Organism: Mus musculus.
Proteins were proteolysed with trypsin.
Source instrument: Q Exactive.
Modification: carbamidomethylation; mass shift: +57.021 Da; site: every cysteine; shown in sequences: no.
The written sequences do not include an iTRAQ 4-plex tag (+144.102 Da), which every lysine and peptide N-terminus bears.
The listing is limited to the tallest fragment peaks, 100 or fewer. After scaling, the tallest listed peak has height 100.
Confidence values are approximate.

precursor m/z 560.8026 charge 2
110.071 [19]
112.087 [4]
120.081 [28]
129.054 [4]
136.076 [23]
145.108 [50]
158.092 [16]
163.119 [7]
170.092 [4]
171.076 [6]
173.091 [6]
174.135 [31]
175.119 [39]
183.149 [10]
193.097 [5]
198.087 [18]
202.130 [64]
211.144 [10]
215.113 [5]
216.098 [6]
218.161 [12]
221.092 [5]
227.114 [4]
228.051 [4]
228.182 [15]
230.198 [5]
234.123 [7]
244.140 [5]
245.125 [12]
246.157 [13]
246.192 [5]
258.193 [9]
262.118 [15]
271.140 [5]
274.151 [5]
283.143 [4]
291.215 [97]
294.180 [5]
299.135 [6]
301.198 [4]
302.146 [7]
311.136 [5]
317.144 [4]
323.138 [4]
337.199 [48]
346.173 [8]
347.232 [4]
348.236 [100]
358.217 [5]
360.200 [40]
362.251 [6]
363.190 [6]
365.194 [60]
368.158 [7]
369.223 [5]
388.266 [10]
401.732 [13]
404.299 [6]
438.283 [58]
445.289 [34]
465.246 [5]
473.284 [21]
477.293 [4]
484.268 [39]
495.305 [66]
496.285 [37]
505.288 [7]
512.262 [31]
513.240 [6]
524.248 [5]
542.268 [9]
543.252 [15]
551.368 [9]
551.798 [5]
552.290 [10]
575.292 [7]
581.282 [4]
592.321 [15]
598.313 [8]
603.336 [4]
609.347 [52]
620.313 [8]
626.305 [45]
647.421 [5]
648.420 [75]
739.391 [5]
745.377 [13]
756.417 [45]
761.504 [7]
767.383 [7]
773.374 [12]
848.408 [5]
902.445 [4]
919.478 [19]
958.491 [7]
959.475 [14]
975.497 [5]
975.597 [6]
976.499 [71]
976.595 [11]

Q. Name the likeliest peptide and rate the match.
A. GYFNFGK
Probability: 99%

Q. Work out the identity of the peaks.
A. 120.08: Imm-F, 136.08: Imm-Y, 145.11: tag ion, 174.14: a1+, 202.13: b1+, 234.12: internal FN-CO, 262.12: internal FN, 283.14: internal YF-CO, 291.22: y1+, 311.14: internal YF, 337.20: a2+, 348.24: y2+, 365.19: b2+, 477.29: y3-H2O+, 484.27: a3+, 495.31: y3+, 512.26: b3+, 551.80: p-H2O++, 552.29: p-NH3++, 592.32: y4-NH3+, 598.31: a4+, 609.35: y4+, 626.31: b4+, 739.39: y5-NH3+, 745.38: a5+, 756.42: y5+, 773.37: b5+, 902.45: y6-NH3+, 919.48: y6+

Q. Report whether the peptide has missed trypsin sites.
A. Count: 0.